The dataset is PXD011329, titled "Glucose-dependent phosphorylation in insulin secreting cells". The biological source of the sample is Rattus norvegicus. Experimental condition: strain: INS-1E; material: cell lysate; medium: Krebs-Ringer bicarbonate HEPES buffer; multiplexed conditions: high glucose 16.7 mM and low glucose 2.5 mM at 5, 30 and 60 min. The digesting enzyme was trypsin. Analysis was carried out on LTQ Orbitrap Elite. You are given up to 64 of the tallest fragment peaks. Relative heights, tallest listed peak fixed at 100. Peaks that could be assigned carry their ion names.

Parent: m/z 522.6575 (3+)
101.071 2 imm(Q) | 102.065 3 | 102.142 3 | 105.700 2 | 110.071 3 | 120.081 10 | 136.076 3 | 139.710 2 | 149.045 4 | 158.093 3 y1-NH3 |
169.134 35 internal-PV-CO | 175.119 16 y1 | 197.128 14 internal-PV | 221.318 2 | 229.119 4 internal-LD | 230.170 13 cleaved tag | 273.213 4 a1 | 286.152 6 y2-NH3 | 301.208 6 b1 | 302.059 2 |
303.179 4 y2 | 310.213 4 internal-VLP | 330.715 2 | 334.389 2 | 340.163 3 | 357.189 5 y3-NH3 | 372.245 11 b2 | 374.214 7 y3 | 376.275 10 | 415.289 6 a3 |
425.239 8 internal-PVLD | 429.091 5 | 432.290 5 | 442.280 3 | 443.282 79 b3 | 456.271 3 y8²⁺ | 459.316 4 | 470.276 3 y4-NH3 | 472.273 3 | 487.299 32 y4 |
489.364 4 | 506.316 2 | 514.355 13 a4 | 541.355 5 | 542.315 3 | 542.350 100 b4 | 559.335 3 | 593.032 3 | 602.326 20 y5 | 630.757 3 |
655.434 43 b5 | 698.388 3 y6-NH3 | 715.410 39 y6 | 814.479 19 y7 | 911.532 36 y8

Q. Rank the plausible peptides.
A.
- (tmt)-AAAVLPVLDLAQR - 99%

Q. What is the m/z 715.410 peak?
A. m/z 715.410: y6, the last 6 residues (LDLAQR), charge 1+.

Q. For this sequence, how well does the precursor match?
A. Error +0.2 ppm vs. calculated m/z 522.6574.